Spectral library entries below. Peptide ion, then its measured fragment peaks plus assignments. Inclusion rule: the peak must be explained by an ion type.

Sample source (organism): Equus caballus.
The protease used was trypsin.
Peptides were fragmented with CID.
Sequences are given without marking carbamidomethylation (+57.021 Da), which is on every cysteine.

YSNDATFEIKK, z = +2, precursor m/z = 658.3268
86.0962 48 L/I immonium
87.0548 197 N immonium
136.0752 999 Y immonium
223.1085 68 a2
275.2034 530 y2
317.1081 185 internal SND
388.2904 100 y3
480.1620 145 b4
517.3318 48 y4
533.2750 136 y9++
576.7957 176 y10++
634.2398 130 b6-H2O
649.3341 495 precursor-H2O++
649.8192 97 precursor-NH3++
765.4576 126 y6
836.4758 143 y7
951.4986 94 y8
1065.5574 48 y9
1152.5717 355 y10
Confidence: 99%